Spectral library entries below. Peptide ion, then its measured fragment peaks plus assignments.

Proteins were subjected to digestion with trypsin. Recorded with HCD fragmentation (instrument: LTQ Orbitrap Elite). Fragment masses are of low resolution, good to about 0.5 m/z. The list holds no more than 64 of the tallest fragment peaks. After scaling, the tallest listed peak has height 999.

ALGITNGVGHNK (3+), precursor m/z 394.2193
143.8 377
144.6 261
145.5 164
158.1 999
159.3 87
172.0 301
173.4 37
186.0 271
195.5 34
196.3 39
216.4 44
217.2 63
226.7 39
227.7 47
242.7 54
244.9 50
254.7 42
261.9 206
272.6 79
273.7 71
309.6 60
310.5 34
323.8 43
327.6 87
351.8 45
355.3 64
363.7 101 y7++ or b8++
368.6 35
396.4 45
397.1 36
398.5 98 y3+
404.9 46
405.6 199
414.2 305 y8++
420.5 82
437.4 37
438.5 54
455.5 362 y4+
456.4 78
465.4 58
470.6 53
481.5 98
489.9 43
490.6 103
499.2 216 y10++
554.5 88 y5+
555.5 44
566.4 48
594.5 35
611.5 338 y6+
612.4 97 y6+ isotope
675.5 110
690.5 37
691.4 35
708.5 104 b8-H2O+ or y7-NH3+
709.4 36
725.5 241 y7+
726.4 88
736.5 38
808.5 45
809.5 154 y8-NH3+
810.5 56 y8-NH3+ isotope
826.5 410 y8+
827.4 167 y8+ isotope
Confidence: secure

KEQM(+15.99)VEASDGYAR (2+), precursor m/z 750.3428
129.1 116
136.0 28 immonium Y
175.1 81 y1+
195.0 35
229.1 31 y2-NH3+
240.1 107 b2-H2O+
258.1 69 b2+
285.1 31
341.1 51
351.1 33
368.1 47 b3-H2O+
369.2 50 b3-NH3+
386.2 67 b3+
387.3 58
440.4 33
448.2 29
466.3 355 y4+
467.2 53 y4+ isotope
469.2 37
487.2 36
533.1 48 b4+
540.3 36
551.2 38
568.3 57
581.0 114
604.3 30 a5+
612.9 188 y11-H2O++
613.6 31
615.2 31
622.0 60
645.4 31
668.4 154 y6+
669.3 54 y6+ isotope
697.3 36
709.7 77
710.4 38
715.4 36
718.6 999
720.0 37
732.4 34
733.2 51
739.3 206 y7+
740.3 75 y7+ isotope
741.6 297 prec-H2O++
742.5 113
761.5 41 b6+
832.4 38 b7+
850.3 43
868.4 236 y8+
869.3 86 y8+ isotope
967.5 226 y9+
968.5 78 y9+ isotope
1034.7 63
1050.6 141
1051.5 47
1114.5 92 y10+
1115.6 53 y10+ isotope
1178.6 75
1179.5 30
1242.7 46 y11+
1243.6 43 y11+ isotope
1307.6 64 b12-H2O+
1308.5 56
1371.7 79 y12+
Confidence: secure

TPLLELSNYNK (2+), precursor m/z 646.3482
119.0 114
129.1 309 y1-H2O+
130.1 72
136.1 122 immonium Y
147.1 127 y1+
155.1 74
171.1 421 a2+
183.2 169
199.1 477 b2+
200.1 70
211.1 281
215.2 73
226.1 66
227.2 107
243.2 117 y2-H2O+
244.2 79
261.1 245 y2+
294.2 93 b3-H2O+
312.2 738 b3+
313.2 125
324.3 108
356.3 106
362.1 75
397.3 147 a4+
407.4 94 b4-H2O+
424.2 177 y3+
425.2 291 b4+
453.3 137
467.5 65
499.5 74
514.2 75
536.3 87 b5-H2O+
538.3 172 y4+
547.3 90 y9++
554.3 269 b5+
566.3 67
567.4 62
587.2 62
589.0 92
596.1 889 y10++
606.0 107
607.2 75
614.4 77
623.7 76
625.3 532 y5+
626.3 96 y5+ isotope
628.4 62
630.4 98
637.3 123 prec-H2O++
638.0 150
649.4 77 b6-H2O+
667.4 86 b6+
720.4 62 y6-H2O+
738.4 495 y6+
739.4 109 y6+ isotope
849.5 108 y7-H2O+
850.4 124 y7-NH3+ or b8-H2O+
867.5 999 y7+
868.5 387
963.6 75 y8-NH3+
980.6 870 y8+
981.6 344 y8+ isotope
1093.6 542 y9+
1094.6 271 y9+ isotope
Confidence: secure

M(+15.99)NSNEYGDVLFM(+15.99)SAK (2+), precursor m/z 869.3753
147.2 267 y1+
185.1 229
199.1 232
217.1 342
218.2 252 y2+
245.0 356 b2-NH3+
262.1 999 b2+
305.3 334 y3+
331.1 290 b3-H2O+
332.2 282
349.2 305 b3+
371.2 293
388.3 374
407.3 217
433.2 231
452.2 387 y4+
453.1 260
463.1 270 b4+
494.1 246
501.2 284
535.4 323
580.6 271
588.7 234
592.2 319 b5+
597.8 260
599.3 900 y5+
600.3 470 y5+ isotope
615.2 252
640.6 225
645.4 218
647.3 241
648.4 378
659.3 258
683.3 233
697.3 317
712.4 665 y6+
713.3 449
721.9 294
751.5 335
754.9 216
791.5 218
811.5 240 y7+
812.5 247
861.2 233
880.4 276
919.5 336
920.5 244
926.5 260 y8+
933.1 232
983.5 731 y9+
984.6 675
1041.7 277
1067.6 241
1082.7 423
1138.6 264
1139.7 220
1146.5 504 y10+
1147.8 364
1236.7 254
1237.6 251
1275.7 236 y11+
1390.8 224
1476.8 216 y13+
1477.8 268
Confidence: secure

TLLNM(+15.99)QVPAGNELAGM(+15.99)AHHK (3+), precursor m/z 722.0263
187.2 235 a2+
200.1 51
215.2 265 b2+
228.1 54
234.2 55
328.2 59 b3+
375.3 77
376.2 138
421.5 46
440.9 80 y8++
469.3 80
487.3 54
489.3 149
496.5 56
501.5 53
549.4 46
557.2 65
576.4 57
589.3 66 b5+
591.4 46
602.3 117
607.7 48
613.1 79
624.0 50
642.9 140 b12++
650.6 62
651.4 76
653.2 53
657.5 48
663.0 59
665.7 94
666.5 69
673.7 57
675.1 999 y13++
676.0 95
695.2 52
696.3 116 y6+
698.5 48
700.6 106
703.5 94
704.3 62
713.1 114
716.4 59
724.6 154 y14++
767.3 157 y7+
768.4 92 y7+ isotope
779.3 56
780.1 77
788.7 99 y15++
816.5 73 b7+
830.2 92
862.1 128 y16++
880.5 96 y8+
881.4 46 y8+ isotope
887.2 82
918.9 109 y17++
919.7 137
944.5 47
975.9 102 y18++
976.6 58
988.5 52
1076.7 85
1348.8 172 y13+
1349.6 93 y13+ isotope
Confidence: secure